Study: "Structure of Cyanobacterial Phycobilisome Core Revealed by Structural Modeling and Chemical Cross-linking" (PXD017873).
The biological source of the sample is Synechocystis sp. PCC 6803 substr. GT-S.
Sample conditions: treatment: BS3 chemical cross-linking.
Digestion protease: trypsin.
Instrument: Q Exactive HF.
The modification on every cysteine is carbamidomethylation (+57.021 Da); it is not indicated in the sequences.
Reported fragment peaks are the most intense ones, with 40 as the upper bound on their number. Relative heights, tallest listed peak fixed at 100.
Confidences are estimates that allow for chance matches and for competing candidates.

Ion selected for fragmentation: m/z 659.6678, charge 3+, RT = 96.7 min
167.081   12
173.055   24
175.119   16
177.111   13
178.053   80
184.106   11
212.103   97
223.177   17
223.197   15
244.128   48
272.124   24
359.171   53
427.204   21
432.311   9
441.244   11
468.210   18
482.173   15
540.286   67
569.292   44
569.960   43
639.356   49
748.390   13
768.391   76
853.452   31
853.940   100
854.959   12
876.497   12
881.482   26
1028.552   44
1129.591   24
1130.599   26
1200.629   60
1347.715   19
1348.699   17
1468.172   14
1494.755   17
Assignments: internal PN at 212.103 | y6 at 768.391 | y4 at 540.286 | y10 at 1200.629 | internal PNF at 359.171 | y5 at 639.356 | a3 at 244.128 | y14+++ at 569.292 | y8 at 1028.552 | y9 iso1 at 1130.599 | y7 at 881.482 | y9 at 1129.591 | b3 at 272.124 | b2 at 173.055 | y3 at 427.204 | y11 at 1347.715 | y12 at 1494.755 | y1 at 175.119 | y7++ at 441.244 | internal PN-CO at 184.106
Shortlist:
#1 DGVPNFFATFIEVLHDR 99%
Elemental formula: C92H133N23O26; Precursor mass error: +1.2 ppm; Explained intensity: 64%; Measured neutral mass: 1975.982 Da; Order taken from the database: D1-G2, P4-N5, H15-D16